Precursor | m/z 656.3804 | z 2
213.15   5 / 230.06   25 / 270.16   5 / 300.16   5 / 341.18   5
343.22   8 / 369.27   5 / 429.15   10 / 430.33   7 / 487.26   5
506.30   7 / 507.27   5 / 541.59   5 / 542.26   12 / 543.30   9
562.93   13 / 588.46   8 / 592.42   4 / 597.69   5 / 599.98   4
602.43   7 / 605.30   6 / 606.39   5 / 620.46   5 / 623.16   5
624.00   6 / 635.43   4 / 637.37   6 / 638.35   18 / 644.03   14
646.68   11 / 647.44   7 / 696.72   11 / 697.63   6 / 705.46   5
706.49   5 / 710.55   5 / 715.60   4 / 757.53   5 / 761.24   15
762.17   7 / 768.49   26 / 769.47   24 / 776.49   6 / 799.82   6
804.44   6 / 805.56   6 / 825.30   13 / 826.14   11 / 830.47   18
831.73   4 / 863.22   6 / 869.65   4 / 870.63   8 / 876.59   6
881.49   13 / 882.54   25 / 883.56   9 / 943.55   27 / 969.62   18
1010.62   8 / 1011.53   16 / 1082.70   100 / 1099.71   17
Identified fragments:
* 213.15 = b2
* 270.16 = b3
* 343.22 = y3
* 369.27 = b4
* 430.33 = y4
* 599.98 = y11 2+
* 602.43 = y5
* 710.55 = b7
* 830.47 = y7
* 882.54 = b8
* 883.56 = b8 13C
* 943.55 = y8
* 969.62 = b9
* 1082.70 = y10-NH3
* 1099.71 = y10
Top hit: IVGVLDID[Carbamidomethyl]SPVK
Probability correct: 0.70
Neutral mass: 1310.746 Da

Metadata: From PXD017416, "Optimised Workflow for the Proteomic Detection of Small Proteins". The origin of the sample is Bacillus subtilis subsp. subtilis str. 168. It compares small protein enrichment on small-pore solid phase material, alternative proteases to trypsin (Lys-C, Arg-C, chymotrypsin) and a proteogenomic search database, and applies the protocol to cells grown under 14 conditions. Sample conditions: strain: 168 trp+; material: cells (intracellular proteins); extract: Lys-C digest; method: LTQ Orbitrap Elite, CID. The sample was digested using trypsin. Ion dissociation was performed by CID. Fragment masses are of low resolution, good to about 0.5 m/z.